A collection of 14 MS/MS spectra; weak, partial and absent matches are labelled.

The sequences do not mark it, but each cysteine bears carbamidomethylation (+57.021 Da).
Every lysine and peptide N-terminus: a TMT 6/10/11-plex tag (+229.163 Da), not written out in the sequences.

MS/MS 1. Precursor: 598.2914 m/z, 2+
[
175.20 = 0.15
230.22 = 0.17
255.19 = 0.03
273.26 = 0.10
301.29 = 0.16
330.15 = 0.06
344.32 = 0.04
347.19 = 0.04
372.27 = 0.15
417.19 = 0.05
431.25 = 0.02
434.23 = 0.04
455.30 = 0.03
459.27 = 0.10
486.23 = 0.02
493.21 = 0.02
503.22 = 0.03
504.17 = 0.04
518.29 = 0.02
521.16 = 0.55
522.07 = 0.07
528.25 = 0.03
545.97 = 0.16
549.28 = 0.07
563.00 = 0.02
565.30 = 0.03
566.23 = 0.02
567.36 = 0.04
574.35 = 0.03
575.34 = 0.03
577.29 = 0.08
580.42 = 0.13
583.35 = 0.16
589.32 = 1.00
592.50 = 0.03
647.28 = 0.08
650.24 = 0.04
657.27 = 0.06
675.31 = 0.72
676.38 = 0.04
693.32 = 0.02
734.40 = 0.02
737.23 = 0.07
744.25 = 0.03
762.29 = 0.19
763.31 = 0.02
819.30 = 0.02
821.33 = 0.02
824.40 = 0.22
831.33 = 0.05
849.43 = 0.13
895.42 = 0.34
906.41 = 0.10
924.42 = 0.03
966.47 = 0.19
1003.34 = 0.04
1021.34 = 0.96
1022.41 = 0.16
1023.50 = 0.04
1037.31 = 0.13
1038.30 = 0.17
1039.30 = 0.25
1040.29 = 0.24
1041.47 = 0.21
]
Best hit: AASSESSGDR
P(correct): 99%
Close rivals: none in contention
Precursor error: +0.2 ppm | Protein: Splicing factor 3B subunit 2 (Sf3b2, Q3UJB0) | Residues: 324-333 | Order not fixed by the main ion series: none
Assignments: y1 at 175.20, y3 at 347.19, y4 at 434.23, y5 at 521.16, y6 at 650.24, y7 at 737.23, y8 at 824.40, y9 at 895.42, b1 at 301.29, b2 at 372.27, b3 at 459.27, b5 at 675.31, b6 at 762.29, b7 at 849.43, b8 at 906.41, b9 at 1021.34, y3-NH3 at 330.15, y4-NH3 at 417.19, y5-H2O at 503.22, y5-NH3 at 504.17, b4-H2O at 528.25, b5-H2O at 657.27, b6-H2O at 744.25, b7-H2O at 831.33, b9-H2O at 1003.34, a1 at 273.26, a2 at 344.32, a3 at 431.25, a4 at 518.29, precursor-H2O++ at 589.32, y5 M+1 at 522.07, b5 M+1 at 676.38, b6 M+1 at 763.31, b9 M+1 at 1022.41

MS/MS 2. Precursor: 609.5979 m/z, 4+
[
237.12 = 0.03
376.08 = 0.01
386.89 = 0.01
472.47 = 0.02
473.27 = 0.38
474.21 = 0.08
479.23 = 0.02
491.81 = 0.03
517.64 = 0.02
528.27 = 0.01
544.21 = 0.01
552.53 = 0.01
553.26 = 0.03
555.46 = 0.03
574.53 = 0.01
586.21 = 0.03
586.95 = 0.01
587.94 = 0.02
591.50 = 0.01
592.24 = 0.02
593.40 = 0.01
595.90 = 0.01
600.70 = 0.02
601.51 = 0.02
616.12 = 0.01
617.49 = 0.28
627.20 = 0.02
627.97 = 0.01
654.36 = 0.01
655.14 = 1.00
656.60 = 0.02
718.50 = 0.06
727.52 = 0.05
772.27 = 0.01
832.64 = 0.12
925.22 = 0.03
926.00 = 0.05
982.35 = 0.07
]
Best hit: THPMCNLVASLPLWLPK
P(correct): 90%
Close rivals: none in contention
Precursor error: -0.4 ppm | Order not fixed by the main ion series: T1-L11, P12-L13, P16-K17
Assignments: y2 at 473.27, y2++ at 237.12, y3 at 586.21, y6++ at 491.81, b11++ at 727.52, b13++ at 832.64, b14++ at 925.22, y2 M+1 at 474.21

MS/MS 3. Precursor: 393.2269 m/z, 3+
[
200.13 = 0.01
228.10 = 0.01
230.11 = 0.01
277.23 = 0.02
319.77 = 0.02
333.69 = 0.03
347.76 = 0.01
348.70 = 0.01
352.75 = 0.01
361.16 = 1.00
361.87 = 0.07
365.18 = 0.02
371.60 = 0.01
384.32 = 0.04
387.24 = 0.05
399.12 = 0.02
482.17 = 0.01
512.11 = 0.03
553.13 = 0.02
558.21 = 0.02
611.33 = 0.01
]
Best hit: DHAILHSR
P(correct): 90%
Close rivals: none in contention
Precursor error: +1.9 ppm | Protein: ADP-dependent glucokinase (Adpgk, Q8VDL4) | Residues: 105-112 | Order not fixed by the main ion series: D1-I4, L5-R8
Assignments: y4 at 512.11, b4++ at 333.69, precursor-H2O+++ at 387.24

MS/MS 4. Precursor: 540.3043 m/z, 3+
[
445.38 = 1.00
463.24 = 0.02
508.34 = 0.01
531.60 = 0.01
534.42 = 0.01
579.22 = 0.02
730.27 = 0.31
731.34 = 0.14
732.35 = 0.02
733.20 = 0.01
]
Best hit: RQEMDPGLSK
P(correct): 60%
Close rivals: none in contention
Assignments: y2 at 463.24, y5 at 730.27, b5++ at 445.38, y5 M+1 at 731.34

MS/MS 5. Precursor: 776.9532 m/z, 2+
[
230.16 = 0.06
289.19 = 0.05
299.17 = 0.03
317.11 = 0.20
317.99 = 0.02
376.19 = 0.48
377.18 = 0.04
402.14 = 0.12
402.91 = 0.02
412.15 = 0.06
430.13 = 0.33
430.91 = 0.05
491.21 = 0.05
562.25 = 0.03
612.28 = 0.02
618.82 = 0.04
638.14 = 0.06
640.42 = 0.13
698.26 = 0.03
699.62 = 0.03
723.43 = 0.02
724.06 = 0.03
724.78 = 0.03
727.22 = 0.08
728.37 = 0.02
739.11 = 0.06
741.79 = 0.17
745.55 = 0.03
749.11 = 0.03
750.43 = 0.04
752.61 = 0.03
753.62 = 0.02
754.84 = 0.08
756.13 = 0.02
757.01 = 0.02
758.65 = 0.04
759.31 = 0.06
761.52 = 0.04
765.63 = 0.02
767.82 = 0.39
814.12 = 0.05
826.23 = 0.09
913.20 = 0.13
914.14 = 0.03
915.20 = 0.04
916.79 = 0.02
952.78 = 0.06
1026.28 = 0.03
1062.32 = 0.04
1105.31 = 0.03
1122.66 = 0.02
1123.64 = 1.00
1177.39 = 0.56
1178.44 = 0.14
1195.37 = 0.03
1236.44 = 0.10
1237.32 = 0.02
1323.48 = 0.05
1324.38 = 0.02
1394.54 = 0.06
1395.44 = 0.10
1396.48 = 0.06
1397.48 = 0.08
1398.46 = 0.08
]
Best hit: SLPLSSTFDK
P(correct): 99%
Close rivals: none in contention
Precursor error: +0.3 ppm | Protein: Syntabulin (Sybu, Q8BHS8) | Residues: 404-413 | Order not fixed by the main ion series: none
Assignments: y1 at 376.19, y2 at 491.21, y3 at 638.14, y4 at 739.11, y5 at 826.23, y6 at 913.20, y7 at 1026.28, y8 at 1123.64, y8++ at 562.25, y9 at 1236.44, y9++ at 618.82, b1 at 317.11, b2 at 430.13, b4 at 640.42, b5 at 727.22, b6 at 814.12, b7 at 915.20, b8 at 1062.32, b9 at 1177.39, y8-H2O at 1105.31, b2-H2O at 412.15, a1 at 289.19, a2 at 402.14, a4 at 612.28, precursor-H2O++ at 767.82, y1 M+1 at 377.18, b5 M+1 at 728.37, y6 M+1 at 914.14, b9 M+1 at 1178.44, y9 M+1 at 1237.32

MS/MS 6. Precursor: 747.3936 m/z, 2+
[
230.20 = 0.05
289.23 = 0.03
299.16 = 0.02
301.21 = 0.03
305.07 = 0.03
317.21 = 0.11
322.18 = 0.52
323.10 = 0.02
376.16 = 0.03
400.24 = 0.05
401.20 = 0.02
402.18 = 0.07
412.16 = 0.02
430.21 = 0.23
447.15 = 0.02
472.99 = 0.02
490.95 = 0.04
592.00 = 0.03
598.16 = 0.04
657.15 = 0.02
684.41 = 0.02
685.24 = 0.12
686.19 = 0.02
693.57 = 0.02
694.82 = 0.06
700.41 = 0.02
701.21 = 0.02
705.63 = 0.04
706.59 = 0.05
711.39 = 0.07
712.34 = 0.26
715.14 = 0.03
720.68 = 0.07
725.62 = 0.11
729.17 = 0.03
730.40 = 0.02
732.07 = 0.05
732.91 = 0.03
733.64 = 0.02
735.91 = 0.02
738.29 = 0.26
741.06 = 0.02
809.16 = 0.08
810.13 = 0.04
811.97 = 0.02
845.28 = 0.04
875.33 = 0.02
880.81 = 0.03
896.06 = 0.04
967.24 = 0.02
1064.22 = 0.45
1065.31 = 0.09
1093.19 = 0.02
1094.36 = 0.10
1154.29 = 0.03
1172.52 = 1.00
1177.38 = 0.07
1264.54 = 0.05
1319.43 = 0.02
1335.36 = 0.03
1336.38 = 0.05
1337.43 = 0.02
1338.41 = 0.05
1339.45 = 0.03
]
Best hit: SLPASPSTSDFR
P(correct): 99%
Close rivals: none in contention
Precursor error: +0.1 ppm | Protein: Afadin- and alpha-actinin-binding protein (Ssx2ip, Q8VC66) | Residues: 537-548 | Order not fixed by the main ion series: S7-D10
Assignments: y2 at 322.18, y6 at 712.34, y7 at 809.16, y9 at 967.24, y10 at 1064.22, y11 at 1177.38, b1 at 317.21, b2 at 430.21, b4 at 598.16, b5 at 685.24, b10 at 1172.52, b11 at 1319.43, y2-NH3 at 305.07, b2-H2O at 412.16, a1 at 289.23, a2 at 402.18, precursor-H2O++ at 738.29, b5 M+1 at 686.19, y7 M+1 at 810.13, y10 M+1 at 1065.31

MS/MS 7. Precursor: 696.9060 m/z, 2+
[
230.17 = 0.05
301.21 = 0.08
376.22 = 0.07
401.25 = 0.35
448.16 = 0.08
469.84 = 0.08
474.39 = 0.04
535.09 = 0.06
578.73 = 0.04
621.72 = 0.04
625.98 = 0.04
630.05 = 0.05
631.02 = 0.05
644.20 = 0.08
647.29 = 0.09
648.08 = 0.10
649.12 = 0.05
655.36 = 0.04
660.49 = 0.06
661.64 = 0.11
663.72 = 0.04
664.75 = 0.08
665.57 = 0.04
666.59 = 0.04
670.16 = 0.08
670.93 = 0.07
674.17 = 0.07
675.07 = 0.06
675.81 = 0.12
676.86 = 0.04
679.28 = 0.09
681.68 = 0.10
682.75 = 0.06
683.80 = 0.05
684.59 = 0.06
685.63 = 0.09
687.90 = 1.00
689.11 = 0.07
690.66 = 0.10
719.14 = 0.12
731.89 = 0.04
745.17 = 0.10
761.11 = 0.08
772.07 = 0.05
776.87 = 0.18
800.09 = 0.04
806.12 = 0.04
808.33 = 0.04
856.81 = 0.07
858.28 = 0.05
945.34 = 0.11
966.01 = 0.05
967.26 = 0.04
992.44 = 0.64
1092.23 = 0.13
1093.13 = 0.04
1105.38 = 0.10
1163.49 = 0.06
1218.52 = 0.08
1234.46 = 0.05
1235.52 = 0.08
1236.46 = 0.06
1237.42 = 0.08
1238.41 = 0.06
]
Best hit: AFSLASADLLR
P(correct): 99%
Close rivals: none in contention
Precursor error: -0.1 ppm | Order not fixed by the main ion series: A7-D8
Assignments: y3 at 401.25, y6 at 674.17, y7 at 745.17, y8 at 858.28, y9 at 945.34, y10 at 1092.23, b1 at 301.21, b2 at 448.16, b3 at 535.09, b4 at 648.08, b5 at 719.14, b6 at 806.12, b8 at 992.44, b9 at 1105.38, b10 at 1218.52, precursor-H2O++ at 687.90, b4 M+1 at 649.12, y10 M+1 at 1093.13

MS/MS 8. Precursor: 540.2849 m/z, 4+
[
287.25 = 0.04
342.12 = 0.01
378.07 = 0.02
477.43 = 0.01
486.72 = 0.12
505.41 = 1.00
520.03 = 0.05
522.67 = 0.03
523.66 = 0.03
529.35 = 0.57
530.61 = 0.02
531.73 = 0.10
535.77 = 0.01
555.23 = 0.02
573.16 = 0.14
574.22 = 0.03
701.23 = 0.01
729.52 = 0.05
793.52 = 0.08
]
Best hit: RRPDCVVCGQQPTVTR
P(correct): 90%
Close rivals: none in contention
Precursor error: +0.3 ppm | Protein: Adenylyltransferase and sulfurtransferase MOCS3 (Mocs3, A2BDX3) | Residues: 293-308 | Order not fixed by the main ion series: R1-Q10, P12-R16
Assignments: y5++ at 287.25, b10++ at 729.52, b10+++ at 486.72, b11++ at 793.52, b11+++ at 529.35, y5-H2O at 555.23, y5 or y10++ at 573.16

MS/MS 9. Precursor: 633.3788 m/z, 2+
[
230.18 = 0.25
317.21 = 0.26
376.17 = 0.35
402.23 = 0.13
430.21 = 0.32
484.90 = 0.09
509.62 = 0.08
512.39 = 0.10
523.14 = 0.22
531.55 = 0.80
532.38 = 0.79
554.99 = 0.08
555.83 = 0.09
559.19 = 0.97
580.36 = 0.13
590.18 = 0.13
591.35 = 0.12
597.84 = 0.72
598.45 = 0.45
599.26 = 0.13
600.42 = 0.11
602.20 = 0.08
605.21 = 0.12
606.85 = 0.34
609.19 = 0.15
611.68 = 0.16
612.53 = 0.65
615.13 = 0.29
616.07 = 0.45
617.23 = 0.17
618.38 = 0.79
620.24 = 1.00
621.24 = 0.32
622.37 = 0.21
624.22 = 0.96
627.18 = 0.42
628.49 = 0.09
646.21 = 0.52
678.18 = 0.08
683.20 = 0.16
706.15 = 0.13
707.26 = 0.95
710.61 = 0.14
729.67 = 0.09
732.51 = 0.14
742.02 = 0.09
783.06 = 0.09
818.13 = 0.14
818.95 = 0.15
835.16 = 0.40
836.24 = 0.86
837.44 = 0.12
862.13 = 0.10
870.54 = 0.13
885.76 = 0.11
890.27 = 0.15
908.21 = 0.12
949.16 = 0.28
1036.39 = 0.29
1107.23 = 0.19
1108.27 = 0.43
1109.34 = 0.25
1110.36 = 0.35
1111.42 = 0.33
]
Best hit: SIESPFK
P(correct): 99%
Close rivals: none in contention
Precursor error: -0.2 ppm | Protein: Versican core protein (Vcan, Q62059) | Residues: 2834-2840 | Order not fixed by the main ion series: none
Assignments: y1 at 376.17, y2 at 523.14, y3 at 620.24, y4 at 707.26, y5 at 836.24, b1 at 317.21, b2 at 430.21, b3 at 559.19, b4 at 646.21, b6 at 890.27, y3-H2O at 602.20, a2 at 402.23, precursor-H2O++ at 624.22, y3 M+1 at 621.24

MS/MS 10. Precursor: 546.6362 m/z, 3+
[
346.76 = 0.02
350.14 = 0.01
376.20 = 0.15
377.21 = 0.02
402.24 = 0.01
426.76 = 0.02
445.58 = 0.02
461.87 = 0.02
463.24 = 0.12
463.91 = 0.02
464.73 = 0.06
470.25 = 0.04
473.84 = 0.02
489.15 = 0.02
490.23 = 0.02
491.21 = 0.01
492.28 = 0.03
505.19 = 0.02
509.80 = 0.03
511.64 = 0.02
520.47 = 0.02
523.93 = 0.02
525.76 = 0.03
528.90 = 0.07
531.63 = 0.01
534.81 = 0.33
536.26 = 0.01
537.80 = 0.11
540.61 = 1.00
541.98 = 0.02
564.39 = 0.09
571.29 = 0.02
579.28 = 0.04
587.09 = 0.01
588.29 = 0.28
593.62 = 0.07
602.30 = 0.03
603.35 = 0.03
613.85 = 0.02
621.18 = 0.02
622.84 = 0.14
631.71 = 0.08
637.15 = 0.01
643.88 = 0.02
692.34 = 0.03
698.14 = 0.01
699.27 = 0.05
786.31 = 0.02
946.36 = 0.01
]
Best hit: DILQSCQTSK
P(correct): 99%
Close rivals: none in contention
Precursor error: +0.5 ppm | Protein: Multiple inositol polyphosphate phosphatase 1 (Minpp1, Q9Z2L6) | Residues: 458-467 | Order not fixed by the main ion series: D1-Q4
Assignments: y1 at 376.20, y2 at 463.24, y3 at 564.39, y4 at 692.34, y4++ at 346.76, y5++ at 426.76, y6++ at 470.25, b4 at 699.27, b6++ at 473.84, b7++ at 537.80, b8++ at 588.29, b9++ at 631.71, b6-H2O++ at 464.73, b7-H2O++ at 528.90, b8-H2O++ at 579.28, b9-H2O++ at 622.84, precursor-H2O+++ at 540.61, y1 M+1 at 377.21

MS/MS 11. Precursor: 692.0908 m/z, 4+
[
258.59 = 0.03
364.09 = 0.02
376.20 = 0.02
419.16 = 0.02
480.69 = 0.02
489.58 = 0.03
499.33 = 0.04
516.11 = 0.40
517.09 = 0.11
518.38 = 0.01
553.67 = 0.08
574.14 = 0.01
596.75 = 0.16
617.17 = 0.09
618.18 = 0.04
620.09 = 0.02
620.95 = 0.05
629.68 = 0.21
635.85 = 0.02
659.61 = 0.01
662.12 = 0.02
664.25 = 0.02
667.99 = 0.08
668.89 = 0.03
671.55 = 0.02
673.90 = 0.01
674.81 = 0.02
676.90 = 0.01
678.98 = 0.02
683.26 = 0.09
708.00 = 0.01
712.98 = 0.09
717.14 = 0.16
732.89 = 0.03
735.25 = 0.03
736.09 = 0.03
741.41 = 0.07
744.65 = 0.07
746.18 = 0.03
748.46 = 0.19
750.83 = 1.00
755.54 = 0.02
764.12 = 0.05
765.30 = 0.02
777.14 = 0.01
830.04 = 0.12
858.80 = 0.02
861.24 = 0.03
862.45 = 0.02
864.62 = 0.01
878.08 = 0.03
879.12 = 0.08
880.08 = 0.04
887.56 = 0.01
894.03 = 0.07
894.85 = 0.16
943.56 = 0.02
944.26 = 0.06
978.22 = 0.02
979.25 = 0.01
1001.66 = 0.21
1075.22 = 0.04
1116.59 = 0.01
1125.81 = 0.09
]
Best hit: ITYHPDGPEGQAYEVDFTPPFR
P(correct): 99%
Close rivals: none in contention
Precursor error: +0.2 ppm | Protein: Lysine--tRNA ligase (Kars1, Q99MN1) | Residues: 369-390 | Order not fixed by the main ion series: I1-G10, P19-R22
Assignments: y4 at 516.11, y4++ at 258.59, y5 at 617.17, y7 at 879.12, y8 at 978.22, y8++ at 489.58, y12++ at 735.25, b11++ at 712.98, b12++ at 748.46, b13++ at 830.04, b14++ at 894.85, b16++ at 1001.66, b18++ at 1125.81, b18+++ at 750.83, y6-H2O at 746.18, y7-H2O at 861.24, y4 M+1 at 517.09, y5 M+1 at 618.18, y7 M+1 at 880.08, y8 M+1 at 979.25

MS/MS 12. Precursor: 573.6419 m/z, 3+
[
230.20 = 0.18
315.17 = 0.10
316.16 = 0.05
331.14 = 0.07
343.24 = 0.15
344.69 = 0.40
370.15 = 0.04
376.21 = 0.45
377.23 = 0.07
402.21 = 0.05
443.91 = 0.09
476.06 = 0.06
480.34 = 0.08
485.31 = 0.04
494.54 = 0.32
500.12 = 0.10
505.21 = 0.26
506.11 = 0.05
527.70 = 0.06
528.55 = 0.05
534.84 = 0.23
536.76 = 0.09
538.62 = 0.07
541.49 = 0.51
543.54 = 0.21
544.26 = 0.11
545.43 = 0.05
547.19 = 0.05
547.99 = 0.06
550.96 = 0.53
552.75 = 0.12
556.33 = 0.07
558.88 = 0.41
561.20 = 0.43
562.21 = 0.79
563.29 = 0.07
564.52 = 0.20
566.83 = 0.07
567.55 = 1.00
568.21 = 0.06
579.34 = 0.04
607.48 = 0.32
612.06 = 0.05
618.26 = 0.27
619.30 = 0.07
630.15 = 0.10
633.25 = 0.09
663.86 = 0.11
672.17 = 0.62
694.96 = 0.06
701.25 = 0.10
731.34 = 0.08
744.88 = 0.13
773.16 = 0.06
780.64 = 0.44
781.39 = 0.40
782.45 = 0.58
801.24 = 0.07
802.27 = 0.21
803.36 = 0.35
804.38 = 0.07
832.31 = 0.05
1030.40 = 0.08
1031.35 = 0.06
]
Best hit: ESPSPTGNSAWK
P(correct): 90%
Close rivals: none in contention
Precursor error: -0.1 ppm | Protein: Capping protein inhibiting regulator of actin like (Cracdl, E9Q3M9) | Residues: 44-55 | Order not fixed by the main ion series: E1-S4, P5-N8
Assignments: y1 at 376.21, y2 at 562.21, y3 at 633.25, b4 at 630.15, b8++ at 500.12, b10++ at 579.34, b11++ at 672.17, b9-H2O++ at 534.84, a1 at 331.14, y8-NH3++ or y8-H2O++ at 536.76, b9++ or b3 at 543.54, precursor-H2O+++ at 567.55, y1 M+1 at 377.23, y2 M+1 at 563.29

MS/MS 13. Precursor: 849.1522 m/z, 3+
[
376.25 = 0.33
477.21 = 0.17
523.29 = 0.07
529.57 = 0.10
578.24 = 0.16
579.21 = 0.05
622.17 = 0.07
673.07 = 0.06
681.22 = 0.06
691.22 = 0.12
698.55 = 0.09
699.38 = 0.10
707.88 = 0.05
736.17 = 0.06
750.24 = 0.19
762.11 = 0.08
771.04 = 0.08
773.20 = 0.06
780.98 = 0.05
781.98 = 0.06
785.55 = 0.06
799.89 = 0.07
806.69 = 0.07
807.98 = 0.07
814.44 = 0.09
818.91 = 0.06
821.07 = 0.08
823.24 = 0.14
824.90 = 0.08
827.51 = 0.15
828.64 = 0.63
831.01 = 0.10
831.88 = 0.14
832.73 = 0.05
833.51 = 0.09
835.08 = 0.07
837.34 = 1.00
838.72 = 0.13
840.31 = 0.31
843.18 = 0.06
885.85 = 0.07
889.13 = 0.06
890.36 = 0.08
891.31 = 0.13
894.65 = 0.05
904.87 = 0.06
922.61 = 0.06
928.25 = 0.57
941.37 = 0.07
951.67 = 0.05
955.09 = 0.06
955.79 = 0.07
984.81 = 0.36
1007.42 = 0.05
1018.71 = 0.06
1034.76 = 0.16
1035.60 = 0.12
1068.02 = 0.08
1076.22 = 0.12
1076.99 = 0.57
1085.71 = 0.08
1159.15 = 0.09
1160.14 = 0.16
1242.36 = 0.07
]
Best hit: NLQEQVMAVTAQIQALTTK
P(correct): 90%
Close rivals: none in contention
Precursor error: -0.1 ppm | Protein: Neuroguidin (Ngdn, Q9DB96) | Residues: 20-38 | Order not fixed by the main ion series: N1-V6, M7-A11, Q12-I13, Q14-A15
Assignments: y1 at 376.25, y2 at 477.21, y3 at 578.24, y4 at 691.22, y6 at 890.36, b6 at 941.37, b11++ at 707.88, b13++ at 828.64, b15++ at 928.25, b16++ at 984.81, b18++ at 1085.71, a5 at 814.44, y3 M+1 at 579.21

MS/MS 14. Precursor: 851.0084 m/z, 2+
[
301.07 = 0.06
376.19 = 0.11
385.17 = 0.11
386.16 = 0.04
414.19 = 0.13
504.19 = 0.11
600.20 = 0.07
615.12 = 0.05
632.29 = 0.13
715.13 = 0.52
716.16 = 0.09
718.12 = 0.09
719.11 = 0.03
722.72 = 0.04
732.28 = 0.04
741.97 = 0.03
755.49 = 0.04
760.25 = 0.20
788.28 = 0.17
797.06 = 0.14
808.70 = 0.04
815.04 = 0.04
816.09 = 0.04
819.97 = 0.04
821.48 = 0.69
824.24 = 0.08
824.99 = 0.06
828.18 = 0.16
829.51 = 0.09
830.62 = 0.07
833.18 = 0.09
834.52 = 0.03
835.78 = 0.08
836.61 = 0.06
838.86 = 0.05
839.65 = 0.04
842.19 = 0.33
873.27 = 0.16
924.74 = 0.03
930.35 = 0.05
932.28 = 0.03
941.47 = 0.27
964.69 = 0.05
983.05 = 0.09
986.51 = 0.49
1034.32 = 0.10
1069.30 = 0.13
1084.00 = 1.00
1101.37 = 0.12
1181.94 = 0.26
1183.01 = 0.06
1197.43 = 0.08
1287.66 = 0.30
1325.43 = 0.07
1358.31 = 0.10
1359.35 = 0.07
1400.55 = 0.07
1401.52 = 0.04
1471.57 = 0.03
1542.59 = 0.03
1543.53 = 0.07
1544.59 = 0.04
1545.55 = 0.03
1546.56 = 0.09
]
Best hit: AIWDLLQQQK
P(correct): 99%
Close rivals: none in contention
Precursor error: -0.3 ppm | Order not fixed by the main ion series: none
Assignments: y1 at 376.19, y2 at 504.19, y3 at 632.29, y4 at 760.25, y5 at 873.27, y6 at 986.51, y7 at 1101.37, y8 at 1287.66, y9 at 1400.55, b1 at 301.07, b2 at 414.19, b3 at 600.20, b4 at 715.13, b5 at 828.18, b6 at 941.47, b7 at 1069.30, b8 at 1197.43, b9 at 1325.43, y3-NH3 at 615.12, precursor-H2O++ at 842.19, b4 M+1 at 716.16, y9 M+1 at 1401.52

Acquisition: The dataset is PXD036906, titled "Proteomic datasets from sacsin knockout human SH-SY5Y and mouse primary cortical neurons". Taxon: Mus musculus. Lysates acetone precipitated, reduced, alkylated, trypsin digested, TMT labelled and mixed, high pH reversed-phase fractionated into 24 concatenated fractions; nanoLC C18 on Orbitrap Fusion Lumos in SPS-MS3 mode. The digestion used trypsin. Fragmentation was done with CID. Expect fragment mass errors of up to 0.5 m/z.